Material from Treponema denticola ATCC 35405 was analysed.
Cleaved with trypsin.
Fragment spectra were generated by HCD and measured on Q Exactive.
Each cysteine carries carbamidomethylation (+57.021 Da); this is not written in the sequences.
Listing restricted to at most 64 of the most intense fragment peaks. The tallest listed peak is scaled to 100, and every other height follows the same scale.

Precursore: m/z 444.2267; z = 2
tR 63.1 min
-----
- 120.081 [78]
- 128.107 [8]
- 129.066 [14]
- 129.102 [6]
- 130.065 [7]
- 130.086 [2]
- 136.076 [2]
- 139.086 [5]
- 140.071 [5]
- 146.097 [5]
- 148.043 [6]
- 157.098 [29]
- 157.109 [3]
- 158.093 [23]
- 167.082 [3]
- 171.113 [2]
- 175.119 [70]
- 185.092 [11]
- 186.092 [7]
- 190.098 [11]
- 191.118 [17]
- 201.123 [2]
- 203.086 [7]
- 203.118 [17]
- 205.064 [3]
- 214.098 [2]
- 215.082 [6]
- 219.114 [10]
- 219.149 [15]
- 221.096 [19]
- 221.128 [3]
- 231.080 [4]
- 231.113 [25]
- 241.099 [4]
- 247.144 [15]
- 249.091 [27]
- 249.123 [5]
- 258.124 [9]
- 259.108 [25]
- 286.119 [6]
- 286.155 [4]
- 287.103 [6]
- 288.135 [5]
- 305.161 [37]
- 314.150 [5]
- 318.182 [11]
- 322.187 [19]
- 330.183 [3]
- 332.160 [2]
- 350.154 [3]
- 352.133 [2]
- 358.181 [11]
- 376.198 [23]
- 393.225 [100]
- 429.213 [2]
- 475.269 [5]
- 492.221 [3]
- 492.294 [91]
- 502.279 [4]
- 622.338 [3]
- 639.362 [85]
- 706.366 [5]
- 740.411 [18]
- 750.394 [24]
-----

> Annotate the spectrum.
{"immonium F": 120.081, "y1-H2O+": 157.109, "y1-NH3+": 158.093, "internal-VA": 171.113, "y1+": 175.119, "b2-CH4SO+": 185.092, "internal-AF-CO": 191.118, "internal-AF": 219.114, "internal-FV-CO": 219.149, "a2+": 221.096, "internal-TF-CO": 221.128, "b2-H2O+": 231.080, "internal-TF-H2O": 231.113, "internal-FV": 247.144, "b2+": 249.091, "internal-TF": 249.123, "y2-NH3+": 305.161, "internal-FVA": 318.182, "y2+": 322.187, "b3-CH4SO+": 332.160, "y3-NH3+": 376.198, "y3+": 393.225, "y4-NH3+": 475.269, "y4+": 492.294, "y5-NH3+": 622.338, "y5+": 639.362, "y6+": 740.411}

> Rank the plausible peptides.
M(ox)TFVAFR [very strong, 99%]

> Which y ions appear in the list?
y1, y2, y3, y4, y5 and y6.